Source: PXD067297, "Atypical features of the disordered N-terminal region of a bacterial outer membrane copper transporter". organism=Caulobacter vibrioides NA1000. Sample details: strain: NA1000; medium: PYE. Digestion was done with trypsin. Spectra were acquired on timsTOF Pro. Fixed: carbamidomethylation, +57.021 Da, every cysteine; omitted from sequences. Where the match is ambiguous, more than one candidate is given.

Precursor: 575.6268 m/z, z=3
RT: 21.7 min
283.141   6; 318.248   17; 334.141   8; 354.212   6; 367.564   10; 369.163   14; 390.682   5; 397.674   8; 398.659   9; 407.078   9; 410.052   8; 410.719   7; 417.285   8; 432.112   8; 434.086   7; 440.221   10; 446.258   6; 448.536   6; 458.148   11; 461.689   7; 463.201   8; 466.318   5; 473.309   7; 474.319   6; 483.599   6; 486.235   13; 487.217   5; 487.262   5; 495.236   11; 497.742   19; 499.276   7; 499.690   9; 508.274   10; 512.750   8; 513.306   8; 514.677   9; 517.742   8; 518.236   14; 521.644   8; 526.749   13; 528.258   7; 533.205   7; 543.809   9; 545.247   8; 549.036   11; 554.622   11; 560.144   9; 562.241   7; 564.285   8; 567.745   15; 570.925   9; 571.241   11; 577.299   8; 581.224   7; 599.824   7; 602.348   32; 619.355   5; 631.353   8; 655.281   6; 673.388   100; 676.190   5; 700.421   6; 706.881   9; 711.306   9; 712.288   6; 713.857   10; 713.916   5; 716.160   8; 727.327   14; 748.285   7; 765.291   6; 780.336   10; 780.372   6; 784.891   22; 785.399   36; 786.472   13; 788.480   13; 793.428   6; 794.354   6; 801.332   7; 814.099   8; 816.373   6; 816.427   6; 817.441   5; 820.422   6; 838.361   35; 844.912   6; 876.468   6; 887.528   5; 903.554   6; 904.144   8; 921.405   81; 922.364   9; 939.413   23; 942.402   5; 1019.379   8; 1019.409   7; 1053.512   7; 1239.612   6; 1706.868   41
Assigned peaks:
473.309	y5
602.348	y6 +E
673.388	y7 +A
786.472	y8 +I
887.528	y9 +T
713.857	y14²⁺
784.891	y16²⁺ +AA
838.361	b9
939.413	b10 +T
526.749	b11²⁺ +I
921.405	b10-H2O
461.689	b10-NH3²⁺
517.742	b11-H2O²⁺
518.236	b11-NH3²⁺
785.399	y16²⁺ iso1
Sequence: GVAAHCGGQTIAEGVAVK
How sure: 90%
Mods: only the fixed ones
Monoisotopic mass: 1723.8676 Da
Precursor mass error: -5.2 ppm
Matched intensity: 36%
Bond coverage: 7 of 17
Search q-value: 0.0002
Protein match: L-threonine dehydratase catabolic TdcB (CCNA_03750, A0A0H3CE74)
Protein's organism: Caulobacter vibrioides
Observed mass: 1723.859 Da